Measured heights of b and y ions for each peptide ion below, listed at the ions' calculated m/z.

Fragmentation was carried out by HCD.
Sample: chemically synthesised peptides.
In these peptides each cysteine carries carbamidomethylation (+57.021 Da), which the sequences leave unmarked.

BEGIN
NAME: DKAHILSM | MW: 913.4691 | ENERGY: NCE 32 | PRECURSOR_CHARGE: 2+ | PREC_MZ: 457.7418
peak_mz    int        annotation
================================
150.058    1.000      y1
226.616    0.040      b4^2
237.090    0.970      y2
244.129    0.040      b2
283.158    0.070      b5^2
315.166    0.040      b3
339.700    0.080      b6^2
350.174    0.040      y3
383.216    0.090      b7^2
400.228    0.020      y7^2
452.225    0.790      b4
463.258    0.020      y4
565.309    0.690      b5
600.317    0.030      y5
671.354    0.050      y6
678.393    0.240      b6
765.425    0.100      b7
END

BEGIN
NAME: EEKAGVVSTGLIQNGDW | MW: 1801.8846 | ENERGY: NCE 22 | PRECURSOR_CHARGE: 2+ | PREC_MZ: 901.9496
peak_mz    int        annotation
================================
713.383    0.020      b7
799.905    0.020      b16^2
800.415    0.020      b8
901.463    1.000      b9
902.437    0.230      y8
1184.652   0.020      b12
1312.711   0.010      b13
END

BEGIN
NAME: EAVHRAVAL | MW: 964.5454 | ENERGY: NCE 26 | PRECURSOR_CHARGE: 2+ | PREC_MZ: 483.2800
peak_mz    int        annotation
================================
132.102    0.180      y1
201.087    0.360      b2
203.139    0.400      y2
297.161    0.020      b5^2
300.155    0.060      b3
302.207    0.020      y3
332.680    0.260      b6^2
333.706    0.410      y6^2
382.214    0.790      b7^2
383.240    0.540      y7^2
417.733    1.000      b8^2
418.759    0.250      y8^2
437.214    0.070      b4
529.346    0.360      y5
593.315    0.060      b5
664.353    0.110      b6
666.405    0.680      y6
763.421    0.230      b7
765.473    0.260      y7
834.458    0.130      b8
836.510    0.020      y8
END

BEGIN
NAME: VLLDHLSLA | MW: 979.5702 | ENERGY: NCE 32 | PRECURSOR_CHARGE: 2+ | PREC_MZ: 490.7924
peak_mz    int        annotation
================================
203.139    0.260      y2
213.160    0.880      b2
290.171    0.020      y3
326.244    0.020      b3
346.211    0.030      b6^2
384.716    0.010      y7^2
389.727    0.060      b7^2
403.255    0.020      y4
441.271    0.030      b4
540.314    0.220      y5
578.330    0.210      b5
655.341    0.200      y6
691.414    0.220      b6
768.425    1.000      y7
778.446    0.720      b7
881.509    0.410      y8
891.530    0.070      b8
END

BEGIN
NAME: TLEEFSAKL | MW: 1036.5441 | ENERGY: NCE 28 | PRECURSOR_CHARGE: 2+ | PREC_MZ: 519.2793
peak_mz    int        annotation
================================
132.102    0.030      y1
215.139    0.440      b2
260.197    0.110      y2
283.171    0.010      y5^2
331.234    0.050      y3
344.182    0.060      b3
418.266    0.100      y4
468.755    0.040      y8^2
473.224    0.030      b4
565.334    0.150      y5
694.377    0.220      y6
823.420    1.000      y7
936.504    0.060      y8
END

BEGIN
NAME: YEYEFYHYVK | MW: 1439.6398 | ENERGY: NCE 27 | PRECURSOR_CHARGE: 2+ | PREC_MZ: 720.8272
peak_mz    int        annotation
================================
147.113    0.160      y1
246.181    0.080      y2
293.113    1.000      b2
409.245    0.150      y3
456.177    0.130      b3
493.243    0.020      y7^2
546.303    0.190      y4
574.774    0.450      y8^2
585.219    0.060      b4
598.240    0.010      b8^2
639.295    0.120      y9^2
709.367    0.230      y5
732.288    0.030      b5
856.435    0.390      y6
895.351    0.010      b6
985.478    0.340      y7
1032.410   0.070      b7
1148.541   0.790      y8
1195.473   0.070      b8
1277.584   0.120      y9
1294.542   0.080      b9
END

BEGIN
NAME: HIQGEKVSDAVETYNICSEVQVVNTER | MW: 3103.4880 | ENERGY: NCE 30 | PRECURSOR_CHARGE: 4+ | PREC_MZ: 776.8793
peak_mz    int        annotation
================================
175.119    0.320      y1
251.150    0.200      b2
304.162    0.080      y2
405.209    0.120      y3
519.252    0.360      y4
533.270    0.040      b10^2
565.273    0.120      b5
582.804    0.040      b11^2
595.632    0.040      b16^3
618.321    0.840      y5
647.325    0.080      b12^2
697.849    0.280      b13^2
717.389    0.640      y6
779.381    0.240      b14^2
836.402    0.720      b15^2
845.448    1.000      y7
892.944    0.320      b16^2
906.433    0.160      y15^2
944.516    0.320      y8
972.960    0.080      b17^2
994.495    0.120      b9
1016.476   0.120      b18^2
1080.997   0.120      b19^2
1160.591   0.320      y10
1164.601   0.080      b11
1320.621   0.160      y11
END

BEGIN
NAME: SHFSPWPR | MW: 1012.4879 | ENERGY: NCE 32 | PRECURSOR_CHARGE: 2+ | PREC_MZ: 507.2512
peak_mz    int        annotation
================================
175.119    0.030      y1
225.098    0.890      b2
272.172    0.070      y2
372.167    0.210      b3
458.251    0.020      y3
459.199    0.030      b4
463.735    0.170      y7^2
555.304    0.250      y4
642.336    0.470      y5
789.404    1.000      y6
END

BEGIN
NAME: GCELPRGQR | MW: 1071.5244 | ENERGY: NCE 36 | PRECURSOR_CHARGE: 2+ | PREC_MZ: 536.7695
peak_mz    int        annotation
================================
175.119    0.776      y1
218.059    0.811      b2
307.180    0.362      y5^2
347.102    1.000      b3
360.199    0.276      y3
363.722    0.931      y6^2
428.243    0.069      y7^2
508.259    0.069      y8^2
613.353    0.138      y5
898.420    0.224      b8
END

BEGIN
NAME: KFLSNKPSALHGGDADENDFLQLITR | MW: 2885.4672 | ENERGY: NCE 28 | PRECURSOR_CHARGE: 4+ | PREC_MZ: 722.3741
peak_mz    int        annotation
================================
175.119    0.143      y1
251.671    0.022      y4^2
276.167    0.330      y2
315.700    0.022      y5^2
372.242    0.055      y6^2
389.251    0.461      y3
445.777    0.022      y7^2
502.335    0.615      y4
546.946    0.055      b16^3
589.960    0.055      b17^3
627.974    0.055      b18^3
630.393    1.000      y5
666.317    0.286      b19^3
691.340    0.022      y19^3
723.691    0.209      y20^3
726.883    0.066      b14^2
743.477    0.659      y6
762.402    0.055      b15^2
819.915    0.165      b16^2
884.437    0.176      b17^2
890.546    0.187      y7
941.458    0.066      b18^2
998.972    0.461      b19^2
1005.573   0.088      y8
1072.506   0.143      b20^2
1086.631   0.044      b10
1119.616   0.033      y9
1129.048   0.066      b21^2
1223.690   0.033      b11
END

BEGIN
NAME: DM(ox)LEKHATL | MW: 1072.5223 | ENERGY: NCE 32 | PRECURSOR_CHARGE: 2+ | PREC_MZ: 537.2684
peak_mz    int        annotation
================================
132.102    0.160      y1
233.150    0.590      y2
263.070    1.000      b2
304.187    0.020      y3
349.695    0.030      y6^2
376.154    0.200      b3
385.679    0.360      b6^2
406.237    0.120      y7^2
421.197    0.310      b7^2
441.246    0.310      y4
471.721    0.340      b8^2
479.755    0.120      y8^2
505.196    0.080      b4
569.341    0.310      y5
698.383    0.450      y6
770.350    0.070      b6
811.467    0.600      y7
841.387    0.210      b7
942.435    0.030      b8
END

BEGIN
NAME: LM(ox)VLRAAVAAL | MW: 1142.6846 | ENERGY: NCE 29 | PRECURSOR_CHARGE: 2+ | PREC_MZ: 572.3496
peak_mz    int        annotation
================================
132.102    0.830      y1
203.139    1.000      y2
261.127    0.307      b2
274.176    0.205      y3
350.712    0.080      b6^2
360.195    0.136      b3
373.245    0.045      y4
386.231    0.625      b7^2
435.765    0.943      b8^2
471.284    0.841      b9^2
506.802    0.170      b10^2
629.380    0.068      b5
671.420    0.057      y7
700.417    0.091      b6
771.455    0.477      b7
784.504    0.148      y8
870.523    0.773      b8
883.572    0.398      y9
941.560    0.841      b9
1012.597   0.432      b10
1030.608   0.045      y10
END